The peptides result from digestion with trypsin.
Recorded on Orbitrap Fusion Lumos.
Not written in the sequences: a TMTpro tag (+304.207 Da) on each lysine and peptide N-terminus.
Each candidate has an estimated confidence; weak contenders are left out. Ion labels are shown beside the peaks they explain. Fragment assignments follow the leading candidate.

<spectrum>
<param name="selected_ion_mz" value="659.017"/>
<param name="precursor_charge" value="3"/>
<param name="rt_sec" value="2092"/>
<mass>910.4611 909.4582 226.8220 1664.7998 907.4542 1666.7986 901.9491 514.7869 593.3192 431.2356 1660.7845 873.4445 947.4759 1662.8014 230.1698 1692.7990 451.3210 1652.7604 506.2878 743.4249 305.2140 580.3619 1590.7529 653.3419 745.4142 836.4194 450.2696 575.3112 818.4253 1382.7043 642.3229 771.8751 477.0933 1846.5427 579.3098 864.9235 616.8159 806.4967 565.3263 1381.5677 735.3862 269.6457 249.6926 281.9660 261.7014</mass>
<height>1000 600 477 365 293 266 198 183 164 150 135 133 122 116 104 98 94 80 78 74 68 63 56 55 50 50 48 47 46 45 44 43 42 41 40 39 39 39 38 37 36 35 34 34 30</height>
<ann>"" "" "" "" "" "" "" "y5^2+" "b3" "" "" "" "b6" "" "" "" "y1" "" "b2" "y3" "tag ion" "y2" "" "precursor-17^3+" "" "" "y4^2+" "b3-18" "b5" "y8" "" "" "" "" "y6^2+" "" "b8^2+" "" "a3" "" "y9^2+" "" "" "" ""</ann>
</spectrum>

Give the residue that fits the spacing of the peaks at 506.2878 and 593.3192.
The gap comes to 87.0314. The residue that fits is serine (S), residue mass 87.0320.

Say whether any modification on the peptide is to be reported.
No, there is none to report.

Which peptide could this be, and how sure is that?
SNSPQEERYEK
Conf.: 99%